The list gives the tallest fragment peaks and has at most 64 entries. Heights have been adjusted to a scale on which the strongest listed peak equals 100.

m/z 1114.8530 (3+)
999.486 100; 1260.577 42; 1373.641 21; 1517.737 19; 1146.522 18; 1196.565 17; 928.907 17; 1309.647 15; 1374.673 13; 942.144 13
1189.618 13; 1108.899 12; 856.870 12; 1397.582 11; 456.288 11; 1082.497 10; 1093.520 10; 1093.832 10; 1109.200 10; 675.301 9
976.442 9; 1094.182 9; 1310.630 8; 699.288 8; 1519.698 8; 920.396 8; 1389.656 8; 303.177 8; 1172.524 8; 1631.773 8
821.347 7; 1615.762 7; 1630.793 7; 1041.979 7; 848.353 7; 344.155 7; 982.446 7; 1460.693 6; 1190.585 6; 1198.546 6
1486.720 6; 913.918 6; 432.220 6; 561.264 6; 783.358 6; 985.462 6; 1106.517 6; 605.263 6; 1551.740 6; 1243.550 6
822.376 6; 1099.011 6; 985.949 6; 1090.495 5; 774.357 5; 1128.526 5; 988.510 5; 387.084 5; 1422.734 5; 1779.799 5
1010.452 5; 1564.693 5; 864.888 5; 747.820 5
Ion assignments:
456.29 y4
699.29 b12++
747.82 b13++
821.35 b14++
822.38 b7
848.35 b15-NH3++
856.87 b15++
982.45 a9
988.51 y8
1010.45 b9
1041.98 b19++
1093.52 y20-H2O++
1189.62 y10
1310.63 y24++
1389.66 y12
1397.58 b12
1460.69 y13
1517.74 y14
1630.79 y15
Best hit: QRDHGEVGMEEEPFALGAEASNFQQEPIAR, 0.90
Monoisotopic mass: 3341.5371 Da
Intensity explained: 24%
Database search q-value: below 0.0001

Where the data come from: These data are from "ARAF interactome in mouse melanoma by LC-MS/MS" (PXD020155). Sampled organism(s): Mus musculus. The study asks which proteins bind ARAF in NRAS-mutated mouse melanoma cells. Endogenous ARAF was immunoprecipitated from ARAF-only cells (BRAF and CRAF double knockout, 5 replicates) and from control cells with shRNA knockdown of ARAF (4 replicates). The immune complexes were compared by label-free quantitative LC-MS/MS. Experimental condition: strain: NRAS-mutated mouse melanoma cells; material: cultured melanoma cells; medium: HAM F-12 with 10% fetal bovine serum; extract: anti-ARAF immunoprecipitation, on-bead tryptic digest. The protease used was trypsin. Which instrument and fragmentation? Q Exactive HF-X and HCD.